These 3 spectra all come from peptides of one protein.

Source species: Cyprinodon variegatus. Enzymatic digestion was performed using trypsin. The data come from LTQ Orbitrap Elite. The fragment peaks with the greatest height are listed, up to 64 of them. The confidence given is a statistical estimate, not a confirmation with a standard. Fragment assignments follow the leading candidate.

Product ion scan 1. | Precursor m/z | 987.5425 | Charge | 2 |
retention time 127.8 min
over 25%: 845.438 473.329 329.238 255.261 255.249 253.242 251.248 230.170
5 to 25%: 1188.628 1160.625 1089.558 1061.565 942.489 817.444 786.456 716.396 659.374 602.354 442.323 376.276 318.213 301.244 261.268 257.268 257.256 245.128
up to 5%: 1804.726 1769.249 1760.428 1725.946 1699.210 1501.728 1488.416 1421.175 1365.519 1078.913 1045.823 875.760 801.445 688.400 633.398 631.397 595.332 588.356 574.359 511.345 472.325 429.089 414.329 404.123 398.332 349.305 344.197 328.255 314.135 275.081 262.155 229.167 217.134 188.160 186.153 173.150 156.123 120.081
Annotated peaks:
376.276: y1 +K(+229.16)
473.329: y2 +P
588.356: y3 +D
786.456: y5 +PT
329.238: b1 +(+229.16)-V
442.323: b2 +L
602.354: b3 +C(+57.02)
659.374: b4 +G
716.396: b5 +G
845.438: b6 +E
942.489: b7 +P
1089.558: b8 +F
1188.628: b9 +V
301.244: a1
414.329: a2
574.359: a3
688.400: a5
817.444: a6
1061.565: a8
217.134: int PF-CO
245.128: int PF
275.081: int C(+57.02)GG
314.135: int PTD
344.197: int PFV
404.123: int C(+57.02)GGE
120.081: imm(F)
230.170: whole tag
Ranking:
1. (+229.16)-VLC(+57.02)GGEPFVPTDPK(+229.16), 99%

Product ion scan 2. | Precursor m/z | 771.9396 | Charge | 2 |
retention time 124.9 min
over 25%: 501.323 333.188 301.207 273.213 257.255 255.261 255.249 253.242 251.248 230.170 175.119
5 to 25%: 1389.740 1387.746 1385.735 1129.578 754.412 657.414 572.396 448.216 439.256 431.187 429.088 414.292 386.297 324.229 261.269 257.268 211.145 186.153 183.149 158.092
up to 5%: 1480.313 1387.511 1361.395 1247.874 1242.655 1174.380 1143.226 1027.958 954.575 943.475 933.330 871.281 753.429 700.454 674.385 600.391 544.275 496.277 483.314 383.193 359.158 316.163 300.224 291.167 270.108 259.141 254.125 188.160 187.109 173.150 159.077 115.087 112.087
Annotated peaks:
175.119: y1 +R
333.188: y3 +GT
448.216: y4 +D
674.385: y6 +LL
1129.578: y11
301.207: b1 +(+229.16)-A
414.292: b2 +I
501.323: b3 +S
600.391: b4 +V
657.414: b5 +G
158.092: y1-NH3
259.141: y2-NH3
316.163: y3-NH3
431.187: y4-NH3
544.275: y5-NH3
753.429: y7-H2O
754.412: y7-NH3
483.314: b3-H2O
273.213: a1
386.297: a2
572.396: a4
159.077: int GT
183.149: int PL-CO
187.109: int SV
211.145: int PL
270.108: int GDP
324.229: int PLL
359.158: int SVGD
383.193: int GDPL
439.256: int DPLL
496.277: int PLLDG
112.087: imm(R-NH3)
230.170: whole tag
Ranking:
1. (+229.16)-AISVGDPLLDGTR, 99%

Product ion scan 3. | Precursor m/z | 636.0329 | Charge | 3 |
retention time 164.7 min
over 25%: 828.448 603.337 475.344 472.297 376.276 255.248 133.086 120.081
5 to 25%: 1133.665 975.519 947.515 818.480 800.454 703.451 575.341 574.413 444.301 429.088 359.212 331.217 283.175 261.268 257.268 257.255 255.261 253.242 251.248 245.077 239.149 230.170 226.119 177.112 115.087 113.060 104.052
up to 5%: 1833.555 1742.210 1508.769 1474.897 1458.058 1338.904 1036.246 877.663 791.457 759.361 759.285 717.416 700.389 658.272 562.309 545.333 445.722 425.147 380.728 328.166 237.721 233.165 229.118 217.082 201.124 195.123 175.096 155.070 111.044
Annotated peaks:
376.276: y1 +K(+229.16)
475.344: y2 +V
574.413: y3 +V
703.451: y4 +E
818.480: y5 +D
359.212: b1 +(+229.16)-E
472.297: b2 +I
603.337: b3 +M
700.389: b4 +P
828.448: b5 +Q
975.519: b6 +F
331.217: a1
444.301: a2
575.341: a3
800.454: a5
947.515: a6
201.124: int LD-CO
217.082: int DE-CO
226.119: int PQ
229.118: int LD
245.077: int DE
104.052: imm(M)
120.081: imm(F)
230.170: whole tag
Ranking:
1. (+229.16)-EIMPQFLDEVVK(+229.16), 99%

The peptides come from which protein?
Aldehyde dehydrogenase 9 family, member A1a, tandem duplicate 2 (A0A3Q2CWT6).

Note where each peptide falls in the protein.
EIMPQFLDEVVK (310-321), AISVGDPLLDGTR (325-337), VLCGGEPFVPTDPK (364-377).

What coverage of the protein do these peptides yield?
Coverage: 39 of 505 residues, 8%.